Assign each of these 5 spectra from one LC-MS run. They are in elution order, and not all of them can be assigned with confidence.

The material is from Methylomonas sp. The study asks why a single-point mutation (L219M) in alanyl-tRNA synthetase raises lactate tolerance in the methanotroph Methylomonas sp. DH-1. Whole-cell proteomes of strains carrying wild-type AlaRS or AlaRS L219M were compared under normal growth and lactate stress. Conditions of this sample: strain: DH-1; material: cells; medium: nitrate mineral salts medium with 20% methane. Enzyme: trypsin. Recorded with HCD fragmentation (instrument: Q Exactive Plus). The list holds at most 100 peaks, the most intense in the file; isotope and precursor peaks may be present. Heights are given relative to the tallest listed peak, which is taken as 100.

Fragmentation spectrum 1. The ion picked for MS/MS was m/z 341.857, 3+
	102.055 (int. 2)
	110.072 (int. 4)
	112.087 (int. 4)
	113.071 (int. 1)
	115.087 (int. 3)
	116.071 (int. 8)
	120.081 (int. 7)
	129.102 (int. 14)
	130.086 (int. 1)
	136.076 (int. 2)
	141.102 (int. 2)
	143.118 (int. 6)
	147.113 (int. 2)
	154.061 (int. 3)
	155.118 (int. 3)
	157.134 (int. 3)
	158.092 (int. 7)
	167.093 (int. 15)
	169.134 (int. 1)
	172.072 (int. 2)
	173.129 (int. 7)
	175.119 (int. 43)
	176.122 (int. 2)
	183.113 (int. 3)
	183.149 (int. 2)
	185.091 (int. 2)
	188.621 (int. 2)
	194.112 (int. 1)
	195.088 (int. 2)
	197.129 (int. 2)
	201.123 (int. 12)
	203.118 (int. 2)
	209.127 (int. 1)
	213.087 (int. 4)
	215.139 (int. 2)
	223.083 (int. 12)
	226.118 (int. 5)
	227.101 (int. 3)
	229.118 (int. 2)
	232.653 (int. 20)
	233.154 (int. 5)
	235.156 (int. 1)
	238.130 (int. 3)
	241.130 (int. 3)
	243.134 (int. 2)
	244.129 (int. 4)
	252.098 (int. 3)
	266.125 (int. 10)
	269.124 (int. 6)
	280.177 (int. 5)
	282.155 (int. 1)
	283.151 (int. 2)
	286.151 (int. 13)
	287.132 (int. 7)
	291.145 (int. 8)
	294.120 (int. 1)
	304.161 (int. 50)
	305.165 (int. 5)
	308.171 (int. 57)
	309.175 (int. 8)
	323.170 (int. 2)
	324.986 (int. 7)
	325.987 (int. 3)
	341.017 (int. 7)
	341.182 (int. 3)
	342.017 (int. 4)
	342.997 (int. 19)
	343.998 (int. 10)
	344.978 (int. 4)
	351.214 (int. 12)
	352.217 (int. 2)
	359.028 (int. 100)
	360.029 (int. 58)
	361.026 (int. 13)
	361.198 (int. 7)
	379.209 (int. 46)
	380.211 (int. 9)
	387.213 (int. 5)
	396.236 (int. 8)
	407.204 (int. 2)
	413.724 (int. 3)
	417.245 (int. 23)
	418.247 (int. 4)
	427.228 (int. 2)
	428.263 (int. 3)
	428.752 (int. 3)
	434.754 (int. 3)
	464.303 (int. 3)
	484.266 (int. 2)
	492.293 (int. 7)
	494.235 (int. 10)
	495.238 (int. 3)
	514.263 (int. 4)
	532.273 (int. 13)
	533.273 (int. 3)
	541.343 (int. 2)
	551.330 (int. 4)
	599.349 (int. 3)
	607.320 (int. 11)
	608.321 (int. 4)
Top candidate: [Carbamidomethyl]-IHAIDIER
Confidence: 0.75
Other contenders: IH[Carbamidomethyl]AIDIER 0.10
Same sequence; the site is what is uncertain.
Labelled peaks, assuming the first:
  102.055 imm(E)
  110.072 imm(H)
  112.087 imm(R-17)
  143.118 a(1)
  158.092 y(1)-17
  175.119 y(1)
  176.122 y(1) iso1
  201.123 int. ID-28
  209.127 y(3)^2
  215.139 int. IE-28
  229.118 int. ID
  243.134 int. IE
  280.177 a(2)
  286.151 y(2)-18
  287.132 y(2)-17
  304.161 y(2)
  305.165 y(2) iso1
  308.171 b(2)
  309.175 b(2) iso1
  351.214 a(3)
  352.217 a(3) iso1
  361.198 b(3)-18
  379.209 b(3)
  380.211 b(3) iso1
  417.245 y(3)
  418.247 y(3) iso1
  427.228 y(7)^2
  492.293 b(4)
  514.263 y(4)-18
  532.273 y(4)
  533.273 y(4) iso1
  607.320 b(5)
  608.321 b(5) iso1

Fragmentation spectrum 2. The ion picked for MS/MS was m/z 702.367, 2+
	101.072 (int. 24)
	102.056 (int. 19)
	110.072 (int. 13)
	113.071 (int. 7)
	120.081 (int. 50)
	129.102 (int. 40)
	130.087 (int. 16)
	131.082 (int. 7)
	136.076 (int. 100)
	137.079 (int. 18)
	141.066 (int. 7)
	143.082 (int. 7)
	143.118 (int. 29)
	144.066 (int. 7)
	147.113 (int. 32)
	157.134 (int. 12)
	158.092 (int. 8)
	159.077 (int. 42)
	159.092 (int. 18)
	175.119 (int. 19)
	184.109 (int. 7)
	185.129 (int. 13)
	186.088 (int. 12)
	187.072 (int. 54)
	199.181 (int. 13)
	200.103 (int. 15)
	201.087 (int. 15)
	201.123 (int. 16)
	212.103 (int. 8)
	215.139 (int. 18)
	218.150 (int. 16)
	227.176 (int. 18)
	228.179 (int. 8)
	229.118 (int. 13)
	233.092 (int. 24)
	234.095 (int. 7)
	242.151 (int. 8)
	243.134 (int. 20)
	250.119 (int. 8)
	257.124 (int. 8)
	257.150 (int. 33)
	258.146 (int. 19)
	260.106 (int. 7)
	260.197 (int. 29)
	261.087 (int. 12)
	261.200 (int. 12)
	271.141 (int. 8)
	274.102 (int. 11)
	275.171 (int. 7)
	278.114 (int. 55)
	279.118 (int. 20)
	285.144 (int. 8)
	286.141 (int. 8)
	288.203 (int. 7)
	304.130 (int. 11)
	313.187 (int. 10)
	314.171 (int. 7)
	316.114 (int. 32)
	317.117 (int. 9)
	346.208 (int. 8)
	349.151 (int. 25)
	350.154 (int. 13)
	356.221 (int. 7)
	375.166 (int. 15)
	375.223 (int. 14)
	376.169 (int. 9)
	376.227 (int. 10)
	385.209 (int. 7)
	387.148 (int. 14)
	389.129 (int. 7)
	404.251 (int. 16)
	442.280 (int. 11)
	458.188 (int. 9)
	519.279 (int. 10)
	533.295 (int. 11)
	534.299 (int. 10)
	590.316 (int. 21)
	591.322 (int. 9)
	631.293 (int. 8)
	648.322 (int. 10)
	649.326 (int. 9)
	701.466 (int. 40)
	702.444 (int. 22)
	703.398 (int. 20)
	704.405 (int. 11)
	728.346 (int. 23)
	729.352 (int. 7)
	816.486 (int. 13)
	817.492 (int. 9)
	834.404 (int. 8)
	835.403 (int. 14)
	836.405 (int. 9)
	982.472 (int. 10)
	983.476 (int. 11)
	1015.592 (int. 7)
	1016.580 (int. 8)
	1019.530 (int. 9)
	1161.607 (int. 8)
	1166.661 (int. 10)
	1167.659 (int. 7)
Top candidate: DAEAAQLIADSVAK isolated at M+2
Confidence: 0.99
Labelled peaks:
  101.072 imm(Q)
  102.056 imm(E)
  129.102 y(1)-18
  130.087 y(1)-17
  147.113 y(1)
  159.077 a(2)
  187.072 b(2)
  201.123 y(2)-17
  218.150 y(2)
  258.146 int. SVA
  271.141 int. AAQ
  274.102 int. ADS
  313.187 int. AQL
  316.114 b(3)
  317.117 b(3) iso1
  387.148 b(4)
  404.251 y(4)
  458.188 b(5)
  519.279 y(5)
  590.316 y(6)
  591.322 y(6) iso1
  816.486 y(8)
  817.492 y(8) iso1

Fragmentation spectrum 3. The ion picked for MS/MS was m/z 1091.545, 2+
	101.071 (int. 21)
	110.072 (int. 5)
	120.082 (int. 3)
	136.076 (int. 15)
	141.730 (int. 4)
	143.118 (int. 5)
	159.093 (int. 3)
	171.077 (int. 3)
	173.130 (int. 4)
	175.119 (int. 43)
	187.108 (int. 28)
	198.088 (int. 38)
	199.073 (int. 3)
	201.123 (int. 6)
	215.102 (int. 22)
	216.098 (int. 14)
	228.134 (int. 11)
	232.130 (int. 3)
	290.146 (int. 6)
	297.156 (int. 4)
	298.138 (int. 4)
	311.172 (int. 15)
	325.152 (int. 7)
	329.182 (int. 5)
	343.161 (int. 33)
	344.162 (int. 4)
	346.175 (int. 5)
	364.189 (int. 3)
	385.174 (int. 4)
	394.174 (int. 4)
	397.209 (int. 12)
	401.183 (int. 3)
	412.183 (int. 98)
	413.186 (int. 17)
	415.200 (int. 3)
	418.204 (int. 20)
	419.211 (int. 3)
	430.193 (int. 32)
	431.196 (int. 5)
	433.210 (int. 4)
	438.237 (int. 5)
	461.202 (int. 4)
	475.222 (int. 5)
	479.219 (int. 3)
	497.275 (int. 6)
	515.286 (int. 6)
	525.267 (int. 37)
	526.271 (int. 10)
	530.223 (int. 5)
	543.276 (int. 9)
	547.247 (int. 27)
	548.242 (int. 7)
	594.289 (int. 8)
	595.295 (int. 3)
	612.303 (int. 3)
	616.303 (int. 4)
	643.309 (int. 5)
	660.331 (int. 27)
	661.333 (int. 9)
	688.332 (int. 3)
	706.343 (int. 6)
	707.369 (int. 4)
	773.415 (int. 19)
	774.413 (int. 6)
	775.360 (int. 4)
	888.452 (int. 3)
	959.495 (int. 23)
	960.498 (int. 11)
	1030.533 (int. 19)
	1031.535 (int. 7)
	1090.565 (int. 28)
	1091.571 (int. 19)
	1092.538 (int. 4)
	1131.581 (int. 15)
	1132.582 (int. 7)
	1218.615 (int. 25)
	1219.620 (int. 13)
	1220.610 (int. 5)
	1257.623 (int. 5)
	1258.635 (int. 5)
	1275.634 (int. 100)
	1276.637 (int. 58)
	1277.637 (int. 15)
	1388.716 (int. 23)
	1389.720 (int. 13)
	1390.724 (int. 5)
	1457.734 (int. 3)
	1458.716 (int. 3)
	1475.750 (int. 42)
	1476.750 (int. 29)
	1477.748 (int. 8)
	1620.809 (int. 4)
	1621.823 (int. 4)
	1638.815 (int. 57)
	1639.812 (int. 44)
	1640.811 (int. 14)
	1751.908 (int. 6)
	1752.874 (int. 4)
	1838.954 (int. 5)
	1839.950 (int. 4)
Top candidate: DVQSIYSIGSTAWIIEQDR isolated at M+1
Confidence: 0.99
Labelled peaks:
  101.071 imm(Q)
  136.076 imm(Y)
  159.093 imm(W)
  173.130 int. SI-28
  175.119 y(1)
  187.108 a(2)
  198.088 int. QS-18
  201.123 int. SI
  215.102 b(2)
  216.098 int. QS
  228.134 int. VQ
  290.146 y(2)
  311.172 int. QSI-18
  325.152 b(3)-18
  329.182 int. QSI
  343.161 b(3)
  344.162 b(3) iso1
  346.175 int. SIY-18
  364.189 int. SIY
  401.183 y(3)-17
  412.183 b(4)-18
  413.186 b(4)-18 iso1
  418.204 y(3)
  419.211 y(3) iso1
  430.193 b(4)
  431.196 b(4) iso1
  515.286 a(5)
  525.267 b(5)-18
  526.271 b(5)-18 iso1
  530.223 y(4)-17
  543.276 b(5)
  547.247 y(4)
  643.309 y(5)-17
  660.331 y(5)
  661.333 y(5) iso1
  688.332 b(6)-18
  706.343 b(6)
  773.415 y(6)
  774.413 y(6) iso1
  775.360 b(7)-18
  888.452 b(8)-18
  959.495 y(7)
  960.498 y(7) iso1
  1030.533 y(8)
  1031.535 y(8) iso1
  1131.581 y(9)
  1132.582 y(9) iso1
  1218.615 y(10)
  1219.620 y(10) iso1
  1257.623 y(11)-18
  1258.635 y(11)-18 iso1
  1275.634 y(11)
  1276.637 y(11) iso1
  1277.637 y(11) iso2
  1388.716 y(12)
  1389.720 y(12) iso1
  1390.724 y(12) iso2
  1457.734 y(13)-18
  1458.716 y(13)-17
  1475.750 y(13)
  1476.750 y(13) iso1
  1477.748 y(13) iso2
  1620.809 y(14)-18
  1621.823 y(14)-18 iso1
  1638.815 y(14)
  1639.812 y(14) iso1
  1640.811 y(14) iso2
  1751.908 y(15)

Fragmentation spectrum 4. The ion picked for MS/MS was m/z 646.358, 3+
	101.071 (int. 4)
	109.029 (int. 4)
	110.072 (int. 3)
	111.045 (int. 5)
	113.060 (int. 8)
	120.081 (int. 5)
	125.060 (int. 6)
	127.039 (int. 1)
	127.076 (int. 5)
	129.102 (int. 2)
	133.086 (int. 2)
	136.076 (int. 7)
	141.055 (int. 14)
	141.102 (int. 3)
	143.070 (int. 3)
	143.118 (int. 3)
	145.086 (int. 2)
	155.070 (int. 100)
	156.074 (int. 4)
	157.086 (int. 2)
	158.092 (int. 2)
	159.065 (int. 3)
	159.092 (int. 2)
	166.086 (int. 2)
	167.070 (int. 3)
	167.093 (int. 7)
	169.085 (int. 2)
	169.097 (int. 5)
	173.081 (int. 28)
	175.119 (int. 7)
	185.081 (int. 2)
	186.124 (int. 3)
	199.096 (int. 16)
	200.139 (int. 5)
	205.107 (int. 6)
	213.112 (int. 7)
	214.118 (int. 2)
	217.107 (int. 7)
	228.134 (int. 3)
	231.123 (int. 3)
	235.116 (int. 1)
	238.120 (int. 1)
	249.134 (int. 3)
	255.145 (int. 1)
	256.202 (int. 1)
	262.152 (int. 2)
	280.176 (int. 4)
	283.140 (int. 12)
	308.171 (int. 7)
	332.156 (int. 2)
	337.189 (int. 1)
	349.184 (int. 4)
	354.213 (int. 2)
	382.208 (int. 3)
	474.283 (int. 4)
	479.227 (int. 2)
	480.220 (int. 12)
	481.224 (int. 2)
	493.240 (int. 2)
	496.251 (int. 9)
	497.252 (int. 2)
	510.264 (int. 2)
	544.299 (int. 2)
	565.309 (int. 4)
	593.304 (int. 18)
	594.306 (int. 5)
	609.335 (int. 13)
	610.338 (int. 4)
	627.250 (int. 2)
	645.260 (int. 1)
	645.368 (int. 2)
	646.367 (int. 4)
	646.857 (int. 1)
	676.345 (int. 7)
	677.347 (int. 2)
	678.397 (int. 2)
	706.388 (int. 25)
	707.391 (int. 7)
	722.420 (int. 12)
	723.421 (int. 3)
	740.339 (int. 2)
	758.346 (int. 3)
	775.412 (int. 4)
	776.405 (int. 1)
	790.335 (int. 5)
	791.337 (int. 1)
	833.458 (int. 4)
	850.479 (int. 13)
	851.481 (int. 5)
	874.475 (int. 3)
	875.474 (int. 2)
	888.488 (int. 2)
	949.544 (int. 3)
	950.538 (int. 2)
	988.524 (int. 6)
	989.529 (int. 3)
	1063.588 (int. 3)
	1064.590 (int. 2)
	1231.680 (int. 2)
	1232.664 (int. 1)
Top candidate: [Carbamidomethyl]-HLGDILPANVQLLFSSR
Confidence: 0.55
Other contenders: H[Carbamidomethyl]LGDILPANVQLLFSSR 0.15
Same sequence; the site is what is uncertain.
Labelled peaks, assuming the first:
  101.071 imm(Q)
  110.072 imm(H)
  120.081 imm(F)
  158.092 y(1)-17
  167.093 a(1)
  175.119 y(1)
  262.152 y(2)
  280.176 a(2)
  283.140 int. PAN
  308.171 b(2)
  332.156 y(3)-17
  349.184 y(3)
  382.208 int. PANV
  479.227 y(4)-17
  480.220 b(4)
  481.224 b(4) iso1
  496.251 y(4)
  497.252 y(4) iso1
  510.264 int. PANVQ
  544.299 b(10)^2
  565.309 a(5)
  593.304 b(5)
  594.306 b(5) iso1
  609.335 y(5)
  610.338 y(5) iso1
  678.397 a(6)
  706.388 b(6)
  707.391 b(6) iso1
  722.420 y(6)
  723.421 y(6) iso1
  833.458 y(7)-17
  850.479 y(7)
  851.481 y(7) iso1
  874.475 b(8)
  875.474 b(8) iso1
  949.544 y(8)
  988.524 b(9)
  989.529 b(9) iso1
  1063.588 y(9)
  1064.590 y(9) iso1
  1231.680 y(11)

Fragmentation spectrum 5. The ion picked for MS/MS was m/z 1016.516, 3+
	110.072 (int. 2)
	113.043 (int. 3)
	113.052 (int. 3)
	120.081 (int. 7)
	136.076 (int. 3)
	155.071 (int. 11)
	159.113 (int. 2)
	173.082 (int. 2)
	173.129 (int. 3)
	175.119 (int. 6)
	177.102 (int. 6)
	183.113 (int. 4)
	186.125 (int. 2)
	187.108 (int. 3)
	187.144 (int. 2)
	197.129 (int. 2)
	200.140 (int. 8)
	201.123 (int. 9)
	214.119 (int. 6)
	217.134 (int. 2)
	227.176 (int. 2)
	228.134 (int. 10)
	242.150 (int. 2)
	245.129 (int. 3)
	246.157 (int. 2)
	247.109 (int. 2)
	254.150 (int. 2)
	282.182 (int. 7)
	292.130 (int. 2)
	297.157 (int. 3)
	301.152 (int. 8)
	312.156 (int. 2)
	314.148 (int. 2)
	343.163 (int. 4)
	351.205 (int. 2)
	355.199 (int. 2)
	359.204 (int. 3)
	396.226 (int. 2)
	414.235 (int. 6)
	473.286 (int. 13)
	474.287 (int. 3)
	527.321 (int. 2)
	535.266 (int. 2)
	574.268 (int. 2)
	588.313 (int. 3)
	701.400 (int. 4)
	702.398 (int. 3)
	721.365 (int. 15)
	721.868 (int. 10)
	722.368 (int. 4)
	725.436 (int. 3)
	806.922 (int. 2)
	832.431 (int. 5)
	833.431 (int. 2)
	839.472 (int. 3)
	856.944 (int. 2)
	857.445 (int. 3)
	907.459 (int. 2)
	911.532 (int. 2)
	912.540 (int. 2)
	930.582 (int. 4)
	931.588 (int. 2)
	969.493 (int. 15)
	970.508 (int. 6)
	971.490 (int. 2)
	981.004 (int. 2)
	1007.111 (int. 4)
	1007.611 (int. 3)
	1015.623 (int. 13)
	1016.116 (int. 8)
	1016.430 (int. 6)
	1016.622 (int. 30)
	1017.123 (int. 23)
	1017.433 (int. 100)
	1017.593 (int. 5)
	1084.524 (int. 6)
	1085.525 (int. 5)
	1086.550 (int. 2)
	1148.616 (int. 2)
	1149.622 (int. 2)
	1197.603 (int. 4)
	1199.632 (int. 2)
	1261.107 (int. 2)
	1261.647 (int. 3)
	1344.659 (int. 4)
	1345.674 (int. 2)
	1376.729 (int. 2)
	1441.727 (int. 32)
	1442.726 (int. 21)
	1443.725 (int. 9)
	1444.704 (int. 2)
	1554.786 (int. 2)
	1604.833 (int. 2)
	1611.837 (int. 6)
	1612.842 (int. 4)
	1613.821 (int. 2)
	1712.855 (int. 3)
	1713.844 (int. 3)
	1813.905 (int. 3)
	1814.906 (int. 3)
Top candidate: ISVNLDGTGSAAFTTGLPFLDHMLDQVAR isolated at M+1
Confidence: 0.99
Labelled peaks:
  110.072 imm(H)
  120.081 imm(F)
  159.113 int. SV-28
  173.129 a(2)
  175.119 y(1)
  183.113 b(2)-18
  186.125 int. VN-28
  187.108 int. SV
  200.140 int. NL-28
  201.123 b(2)
  214.119 int. VN
  217.134 int. PF-28
  228.134 int. NL
  245.129 int. PF
  246.157 y(2)
  282.182 b(3)-18
  301.152 int. SVN
  343.163 int. NLD
  351.205 y(6)^2
  396.226 b(4)-18
  414.235 b(4)
  473.286 y(4)
  474.287 y(4) iso1
  527.321 b(5)
  588.313 y(5)
  701.400 y(6)
  702.398 y(6) iso1
  721.365 y(12)^2
  721.868 y(12)^2 iso1
  722.368 y(12)^2 iso2
  832.431 y(7)
  833.431 y(7) iso1
  856.944 y(15)^2
  857.445 y(15)^2 iso1
  907.459 y(16)^2
  969.493 y(8)
  981.004 y(17)^2
  1084.524 y(9)
  1085.525 y(9) iso1
  1086.550 b(12)
  1197.603 y(10)
  1344.659 y(11)
  1345.674 y(11) iso1
  1441.727 y(12)
  1442.726 y(12) iso1
  1443.725 y(12) iso2
  1554.786 y(13)
  1611.837 y(14)
  1612.842 y(14) iso1
  1712.855 y(15)
  1713.844 y(15) iso1
  1813.905 y(16)
  1814.906 y(16) iso1